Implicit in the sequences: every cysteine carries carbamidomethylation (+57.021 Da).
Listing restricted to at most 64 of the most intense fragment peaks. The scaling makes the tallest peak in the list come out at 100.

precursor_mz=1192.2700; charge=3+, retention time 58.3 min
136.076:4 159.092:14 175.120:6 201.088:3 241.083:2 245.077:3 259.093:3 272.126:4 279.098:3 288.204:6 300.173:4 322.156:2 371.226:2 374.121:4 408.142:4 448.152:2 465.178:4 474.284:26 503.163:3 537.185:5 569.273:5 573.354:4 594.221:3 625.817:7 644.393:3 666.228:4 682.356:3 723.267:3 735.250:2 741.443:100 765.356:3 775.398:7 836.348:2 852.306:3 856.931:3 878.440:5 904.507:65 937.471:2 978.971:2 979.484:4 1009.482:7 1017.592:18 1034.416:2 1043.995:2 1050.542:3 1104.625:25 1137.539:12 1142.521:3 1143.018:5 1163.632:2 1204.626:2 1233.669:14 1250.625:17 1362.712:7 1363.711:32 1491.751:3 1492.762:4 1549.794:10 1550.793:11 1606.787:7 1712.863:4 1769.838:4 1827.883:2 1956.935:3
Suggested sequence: QKAEALDGAHLMQILWYDEEESLYPAVWLR
Confidence in the match: good
Mass error: +7.8 ppm
Peak annotations: 136.076 immonium Y, 159.092 immonium W, 175.120 y1, 201.088 AE internal, 241.083 EE-H2O internal, 245.077 DE internal, 259.093 EE internal, 272.126 AEA internal, 279.098 YD internal, 288.204 y2, 300.173 LW internal, 371.226 y6^2, 374.121 DEE internal, 408.142 YDE internal, 465.178 WYD internal, 474.284 y3, 503.163 DEEE internal, 537.185 YDEE internal, 573.354 y4, 594.221 WYDE internal, 644.393 y5, 741.443 y6, 904.507 y7, 1017.592 y8, 1104.625 y9, 1233.669 y10, 1362.712 y11, 1491.751 y12, 1492.762 y12 isotope, 1606.787 y13, 1769.838 y14

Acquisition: Sample source (organism): Homo sapiens. Fragmentation | HCD.